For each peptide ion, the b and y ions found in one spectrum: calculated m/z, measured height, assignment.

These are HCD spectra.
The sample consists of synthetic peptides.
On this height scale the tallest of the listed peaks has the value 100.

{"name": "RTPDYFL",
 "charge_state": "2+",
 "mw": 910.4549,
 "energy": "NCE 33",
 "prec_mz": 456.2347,
 "moz": [132.102,235.622,258.156,279.170,470.236,633.299,780.367],
 "intensity": [21,1,3,8,100,55,14],
 "annotation": ["y1","b4²⁺","b2","y2","b4","b5","b6"]}

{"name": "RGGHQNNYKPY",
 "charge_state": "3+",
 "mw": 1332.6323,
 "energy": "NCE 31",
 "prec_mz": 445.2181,
 "moz": [182.081,204.609,268.638,271.151,279.134,325.660,382.681,407.229,408.210,463.722,464.213,528.260,536.269,570.292,650.312,684.335,764.355,798.378,926.437,927.418],
 "intensity": [3,14,19,5,100,18,46,10,57,1,16,6,7,2,3,1,5,2,1,7],
 "annotation": ["y1","b4²⁺","b5²⁺","b3","y2","b6²⁺","b7²⁺","y3","b4","y7²⁺","b8²⁺","b9²⁺","b5","y4","b6","y5","b7","y6","y7","b8"]}

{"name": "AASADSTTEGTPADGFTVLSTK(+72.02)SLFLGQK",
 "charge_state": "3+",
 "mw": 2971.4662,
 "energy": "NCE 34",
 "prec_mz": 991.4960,
 "moz": [143.081,147.113,230.114,275.171,301.151,332.193,416.178,445.277,503.210,547.316,592.345,604.257,705.305,705.429,792.461,834.348,849.477,891.369,992.578,1093.625,1160.507,1180.657,1275.534,1293.741,1332.555,1392.810,1493.857,1580.671],
 "intensity": [18,33,14,10,6,87,19,77,9,5,72,10,5,29,76,12,4,7,34,39,7,100,6,52,11,17,12,4],
 "annotation": ["b2","y1","b3","y2","b4","y3","b5","y4","b6","y9²⁺","y5","b7","b8","y6","y7","b9","y15²⁺","b10","y8","y9","b13","y10","b14","y11","b15","y12","y13","b17"]}

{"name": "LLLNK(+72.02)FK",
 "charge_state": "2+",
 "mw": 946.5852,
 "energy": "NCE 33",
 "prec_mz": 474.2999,
 "moz": [147.113,227.175,294.181,361.216,417.758,494.297,608.340,721.424,834.508],
 "intensity": [8,30,17,2,1,24,39,100,32],
 "annotation": ["y1","b2","y2","y5²⁺","y6²⁺","y3","y4","y5","y6"]}

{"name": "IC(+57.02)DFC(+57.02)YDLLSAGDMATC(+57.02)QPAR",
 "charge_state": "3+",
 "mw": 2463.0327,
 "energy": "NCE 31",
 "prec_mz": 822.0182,
 "moz": [175.119,236.137,274.122,316.153,343.209,389.149,402.195,471.267,589.258,631.298,632.774,696.248,732.346,803.372,803.383,859.311,934.423,974.338,1049.450,1087.422,1106.472,1177.509,1200.506,1264.541,1530.624],
 "intensity": [100,1,28,5,61,19,3,12,1,36,2,14,73,47,47,10,29,46,20,12,39,4,14,14,3],
 "annotation": ["y1","y4²⁺","b2","y5²⁺","y3","b3","y7²⁺","y4","y11²⁺","y5","y12²⁺","b5","y6","y15²⁺","y7","b6","y8","b7","y9","b8","y10","y11","b9","y12","b13"]}

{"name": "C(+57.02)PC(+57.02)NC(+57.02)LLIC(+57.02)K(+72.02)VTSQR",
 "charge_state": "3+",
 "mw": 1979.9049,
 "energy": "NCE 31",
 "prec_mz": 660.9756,
 "moz": [175.119,246.132,303.178,390.210,395.725,491.257,532.164,590.326,782.403,790.442,796.359,839.875,903.904,910.944,1806.801],
 "intensity": [100,6,5,22,3,63,2,36,2,22,2,2,2,28,1],
 "annotation": ["y1","y4²⁺","y2","y3","y6²⁺","y4","b4","y5","y12²⁺","y6","b12²⁺","b13²⁺","b14²⁺","y14²⁺","b14"]}

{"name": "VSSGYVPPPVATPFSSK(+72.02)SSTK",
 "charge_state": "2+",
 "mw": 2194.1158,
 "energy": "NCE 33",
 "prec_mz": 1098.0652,
 "moz": [147.113,187.108,248.160,274.140,331.161,335.193,422.225,494.225,593.293,622.341,690.346,704.870,709.373,753.396,787.398,796.405,801.922,884.451,943.473,1040.526,1141.573,1212.611,1311.679,1408.732,1505.785,1602.837,1701.906],
 "intensity": [5,4,6,1,7,5,12,36,3,7,2,11,7,100,3,12,50,2,5,97,27,27,9,52,44,93,3],
 "annotation": ["y1","b2","y2","b3","b4","y3","y4","b5","b6","y5","b7","y13²⁺","y6","y14²⁺","b8","y7","y15²⁺","b9","y8","y9","y10","y11","y12","y13","y14","y15","y16"]}